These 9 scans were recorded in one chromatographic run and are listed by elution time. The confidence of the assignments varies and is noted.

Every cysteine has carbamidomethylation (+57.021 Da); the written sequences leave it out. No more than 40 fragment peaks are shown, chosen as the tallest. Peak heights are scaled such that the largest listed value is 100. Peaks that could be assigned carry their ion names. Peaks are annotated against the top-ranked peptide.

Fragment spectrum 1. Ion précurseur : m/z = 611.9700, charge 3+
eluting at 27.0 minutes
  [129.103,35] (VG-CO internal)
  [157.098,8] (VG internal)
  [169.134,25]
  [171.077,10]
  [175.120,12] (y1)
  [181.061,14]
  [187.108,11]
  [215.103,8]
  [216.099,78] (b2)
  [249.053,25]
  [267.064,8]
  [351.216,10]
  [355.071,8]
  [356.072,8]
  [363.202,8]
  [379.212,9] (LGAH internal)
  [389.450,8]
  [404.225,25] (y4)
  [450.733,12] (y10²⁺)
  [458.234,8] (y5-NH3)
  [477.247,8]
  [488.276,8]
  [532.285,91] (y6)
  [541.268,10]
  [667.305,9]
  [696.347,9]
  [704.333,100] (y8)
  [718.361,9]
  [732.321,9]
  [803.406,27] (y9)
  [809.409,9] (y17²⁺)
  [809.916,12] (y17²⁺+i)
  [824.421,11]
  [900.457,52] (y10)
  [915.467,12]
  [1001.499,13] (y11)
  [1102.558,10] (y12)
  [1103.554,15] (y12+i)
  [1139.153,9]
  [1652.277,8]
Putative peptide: SQLGAHHTTPVGDGAAGTR via the M+1 peak
Reliability: leaning, 75%
Competing matches: SQ(deam)LGAHHTTPVGDGAAGTR [doubtful, 10%]
The 1 Da shift has two readings: isotope or deamidation.
Protein match: Transmembrane protein 41B (TMEM41B, Q5BJD5); Location: 10-28; Measured neutral mass: 1832.888 Da (M+1 peak)

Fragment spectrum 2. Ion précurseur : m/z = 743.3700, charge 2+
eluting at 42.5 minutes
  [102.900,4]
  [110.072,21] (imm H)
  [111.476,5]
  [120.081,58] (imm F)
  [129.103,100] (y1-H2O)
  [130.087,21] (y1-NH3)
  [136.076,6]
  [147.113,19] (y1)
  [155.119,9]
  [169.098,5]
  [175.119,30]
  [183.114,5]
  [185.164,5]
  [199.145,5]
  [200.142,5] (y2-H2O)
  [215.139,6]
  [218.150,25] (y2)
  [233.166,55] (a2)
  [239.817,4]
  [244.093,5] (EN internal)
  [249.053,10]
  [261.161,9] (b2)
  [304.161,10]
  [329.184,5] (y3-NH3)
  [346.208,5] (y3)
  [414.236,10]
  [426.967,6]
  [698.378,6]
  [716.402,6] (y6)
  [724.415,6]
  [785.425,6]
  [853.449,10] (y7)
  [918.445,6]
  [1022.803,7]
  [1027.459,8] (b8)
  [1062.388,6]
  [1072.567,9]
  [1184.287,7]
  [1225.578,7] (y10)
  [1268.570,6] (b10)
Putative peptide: FLENEHQQ(deam)LQAK
Reliability: tentative, 55%
Competing matches: FLENEHQ(deam)QLQAK [tentative, 45%]
Localization is not certain.
Protein match: TRAF3-interacting JNK-activating modulator (TRAF3IP3, Q9Y228); Location: 366-377; Measured neutral mass: 1484.725 Da

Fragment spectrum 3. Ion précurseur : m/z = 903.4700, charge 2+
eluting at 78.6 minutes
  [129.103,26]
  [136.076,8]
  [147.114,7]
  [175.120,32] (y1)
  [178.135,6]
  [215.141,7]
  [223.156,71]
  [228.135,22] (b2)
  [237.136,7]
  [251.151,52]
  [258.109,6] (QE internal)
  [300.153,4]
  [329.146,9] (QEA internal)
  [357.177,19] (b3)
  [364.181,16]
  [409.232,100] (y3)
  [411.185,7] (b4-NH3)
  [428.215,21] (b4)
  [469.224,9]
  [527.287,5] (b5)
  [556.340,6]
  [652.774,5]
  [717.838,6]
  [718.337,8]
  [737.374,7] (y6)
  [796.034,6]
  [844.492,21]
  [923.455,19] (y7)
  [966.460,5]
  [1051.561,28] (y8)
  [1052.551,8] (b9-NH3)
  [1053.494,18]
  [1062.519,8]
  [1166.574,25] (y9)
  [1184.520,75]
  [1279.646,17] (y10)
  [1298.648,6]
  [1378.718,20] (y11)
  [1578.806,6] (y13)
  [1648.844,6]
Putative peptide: VQEAVLDKWVNDPHR
Reliability: confident, 99%
Backbone bonds with an ion: 10 of 14; Protein match: Golgi phosphoprotein 3 (GOLPH3, Q9H4A6); Location: 217-231; Measured neutral mass: 1804.925 Da

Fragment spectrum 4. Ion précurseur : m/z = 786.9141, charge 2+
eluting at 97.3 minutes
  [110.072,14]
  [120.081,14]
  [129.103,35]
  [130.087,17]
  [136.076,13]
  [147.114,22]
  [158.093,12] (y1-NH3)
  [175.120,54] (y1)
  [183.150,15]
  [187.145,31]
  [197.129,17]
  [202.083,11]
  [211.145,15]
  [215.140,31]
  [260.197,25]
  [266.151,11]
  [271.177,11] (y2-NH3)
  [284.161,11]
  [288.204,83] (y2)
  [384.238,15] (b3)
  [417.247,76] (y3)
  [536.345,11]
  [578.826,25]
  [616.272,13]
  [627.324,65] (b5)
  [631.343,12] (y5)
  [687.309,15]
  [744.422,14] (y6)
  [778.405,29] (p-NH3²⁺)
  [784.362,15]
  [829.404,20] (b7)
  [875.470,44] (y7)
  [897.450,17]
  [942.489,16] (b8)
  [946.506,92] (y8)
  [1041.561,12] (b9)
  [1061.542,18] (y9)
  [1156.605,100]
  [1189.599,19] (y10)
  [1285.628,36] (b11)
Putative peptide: LNRQDAMLVDELR
Reliability: fairly confident, 90%
Backbone bonds with an ion: 10 of 12; Measured neutral mass: 1571.814 Da

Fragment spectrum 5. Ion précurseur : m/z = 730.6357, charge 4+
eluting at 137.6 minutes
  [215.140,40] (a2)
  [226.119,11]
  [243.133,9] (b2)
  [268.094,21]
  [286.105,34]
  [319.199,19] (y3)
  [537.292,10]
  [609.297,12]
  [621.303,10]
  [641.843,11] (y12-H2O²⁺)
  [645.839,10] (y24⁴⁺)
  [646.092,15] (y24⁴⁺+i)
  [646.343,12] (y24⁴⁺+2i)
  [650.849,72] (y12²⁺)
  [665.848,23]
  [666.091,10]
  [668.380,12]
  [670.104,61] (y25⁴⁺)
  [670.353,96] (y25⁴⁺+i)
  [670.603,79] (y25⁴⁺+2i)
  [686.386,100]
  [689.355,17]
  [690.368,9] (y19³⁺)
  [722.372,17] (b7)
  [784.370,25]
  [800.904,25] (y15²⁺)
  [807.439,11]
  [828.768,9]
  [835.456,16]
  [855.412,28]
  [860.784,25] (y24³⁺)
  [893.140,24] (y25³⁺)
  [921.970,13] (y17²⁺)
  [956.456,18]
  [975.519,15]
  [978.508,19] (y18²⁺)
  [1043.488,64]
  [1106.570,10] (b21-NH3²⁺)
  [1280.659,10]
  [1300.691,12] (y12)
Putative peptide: ELPPGVEELLNKGQDPLADRGEKDTAK
Reliability: fairly confident, 90%
Backbone bonds with an ion: 9 of 26; Protein match: Major vault protein (MVP, Q14764); Location: 418-444; Measured neutral mass: 2918.514 Da

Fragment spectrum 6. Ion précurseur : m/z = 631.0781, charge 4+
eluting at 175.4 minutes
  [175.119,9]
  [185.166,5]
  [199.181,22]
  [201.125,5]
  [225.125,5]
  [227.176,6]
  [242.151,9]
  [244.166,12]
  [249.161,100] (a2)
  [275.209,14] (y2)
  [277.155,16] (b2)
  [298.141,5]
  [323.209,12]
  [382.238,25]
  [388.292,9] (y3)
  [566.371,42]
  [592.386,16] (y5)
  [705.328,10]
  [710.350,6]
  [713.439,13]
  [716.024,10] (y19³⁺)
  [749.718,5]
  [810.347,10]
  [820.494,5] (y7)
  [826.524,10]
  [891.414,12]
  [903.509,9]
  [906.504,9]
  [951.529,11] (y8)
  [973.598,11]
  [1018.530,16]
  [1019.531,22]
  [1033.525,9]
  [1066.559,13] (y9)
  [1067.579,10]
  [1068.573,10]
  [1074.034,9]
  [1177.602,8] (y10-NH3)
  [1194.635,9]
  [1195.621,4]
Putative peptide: YIVN(deam)GSHEANKLQDMLDGFIKK
Reliability: leaning, 70%
Competing matches: YIVNGSHEAN(deam)KLQDMLDGFIKK [doubtful, 15%]; YIVNGSHEANKLQ(deam)DMLDGFIKK [doubtful, 5%]
Localization is not certain.
Protein match: Eukaryotic translation initiation factor 5 (EIF5, P55010); Location: 74-95; Measured neutral mass: 2520.283 Da

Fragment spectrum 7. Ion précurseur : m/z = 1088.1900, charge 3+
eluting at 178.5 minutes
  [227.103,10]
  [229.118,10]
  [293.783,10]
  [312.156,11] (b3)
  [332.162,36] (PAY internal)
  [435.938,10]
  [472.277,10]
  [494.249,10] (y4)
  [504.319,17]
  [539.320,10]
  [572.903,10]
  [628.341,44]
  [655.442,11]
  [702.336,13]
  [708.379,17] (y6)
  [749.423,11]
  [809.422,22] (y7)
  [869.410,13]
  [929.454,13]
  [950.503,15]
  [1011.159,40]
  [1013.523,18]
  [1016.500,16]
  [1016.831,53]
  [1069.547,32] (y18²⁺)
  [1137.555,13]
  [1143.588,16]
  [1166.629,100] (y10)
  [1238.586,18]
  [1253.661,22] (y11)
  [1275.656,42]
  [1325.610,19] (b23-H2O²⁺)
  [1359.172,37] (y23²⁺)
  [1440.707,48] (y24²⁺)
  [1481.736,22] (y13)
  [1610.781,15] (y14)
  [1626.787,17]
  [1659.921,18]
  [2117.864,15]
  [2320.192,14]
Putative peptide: DVPAYSQ(deam)DTFKVHYENNSPFLTITSMTR
Reliability: fairly confident, 85%
Competing matches: none of these [doubtful, 15%]
Backbone bonds with an ion: 11 of 27; Protein match: Dolichyl-diphosphooligosaccharide--protein glycosyltransferase subunit 1 (RPN1, P04843); Location: 205-232; Measured neutral mass: 3261.548 Da

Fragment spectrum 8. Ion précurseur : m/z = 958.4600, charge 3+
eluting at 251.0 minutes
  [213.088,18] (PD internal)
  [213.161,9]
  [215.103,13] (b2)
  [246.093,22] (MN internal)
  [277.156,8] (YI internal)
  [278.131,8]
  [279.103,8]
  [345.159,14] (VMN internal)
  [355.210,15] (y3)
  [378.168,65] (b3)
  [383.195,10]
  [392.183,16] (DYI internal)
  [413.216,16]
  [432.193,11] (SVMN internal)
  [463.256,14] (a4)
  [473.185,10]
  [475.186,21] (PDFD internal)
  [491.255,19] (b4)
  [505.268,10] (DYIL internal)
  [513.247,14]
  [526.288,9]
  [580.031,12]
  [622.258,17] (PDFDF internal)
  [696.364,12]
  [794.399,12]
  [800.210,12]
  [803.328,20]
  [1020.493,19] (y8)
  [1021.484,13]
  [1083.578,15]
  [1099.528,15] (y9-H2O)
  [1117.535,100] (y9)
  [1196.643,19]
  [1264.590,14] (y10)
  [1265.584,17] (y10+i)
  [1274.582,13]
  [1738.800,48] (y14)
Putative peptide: VDYILSVMNVPDFDFPPEFYEHAK via the M+1 peak
Reliability: leaning, 80%
Competing matches: VDYILSVMN(deam)VPDFDFPPEFYEHAK [doubtful, 5%]
The 1 Da shift has two readings: isotope or deamidation.
Protein match: Guanine nucleotide-binding protein G(s) subunit alpha isoforms short (GNAS, P63092); Location: 128-151; Measured neutral mass: 2872.358 Da (M+1 peak)

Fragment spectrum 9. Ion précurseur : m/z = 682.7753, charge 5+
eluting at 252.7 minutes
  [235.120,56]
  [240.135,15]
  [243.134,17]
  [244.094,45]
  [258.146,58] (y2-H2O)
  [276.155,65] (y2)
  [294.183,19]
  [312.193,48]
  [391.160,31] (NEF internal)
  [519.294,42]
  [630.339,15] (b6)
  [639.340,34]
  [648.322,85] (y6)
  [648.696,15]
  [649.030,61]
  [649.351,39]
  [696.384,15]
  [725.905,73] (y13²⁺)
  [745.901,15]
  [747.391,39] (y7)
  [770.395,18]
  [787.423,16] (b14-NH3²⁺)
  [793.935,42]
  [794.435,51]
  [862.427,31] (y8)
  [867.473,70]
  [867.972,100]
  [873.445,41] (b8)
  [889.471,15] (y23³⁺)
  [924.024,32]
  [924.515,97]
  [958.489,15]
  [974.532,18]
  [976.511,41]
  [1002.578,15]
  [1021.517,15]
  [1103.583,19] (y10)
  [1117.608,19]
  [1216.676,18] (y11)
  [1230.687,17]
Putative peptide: KDSLSVNEFKELVTQQLPHLLKDVGSLDEK
Reliability: fairly confident, 90%
Backbone bonds with an ion: 10 of 29; Protein match: Protein S100-A13 (S100A13, Q99584); Location: 30-59; Measured neutral mass: 3408.840 Da

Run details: organism=Homo sapiens. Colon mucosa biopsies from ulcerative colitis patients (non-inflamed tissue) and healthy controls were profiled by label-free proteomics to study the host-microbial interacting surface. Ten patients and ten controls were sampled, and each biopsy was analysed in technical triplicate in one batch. Experimental condition: material: colon mucosa biopsy (sigmoid); clinical group: ulcerative colitis (non-inflamed tissue); method: nanoLC C18, Q Exactive Plus, positive DDA, label-free. Proteins were cut into peptides with trypsin. Precursors were fragmented using HCD.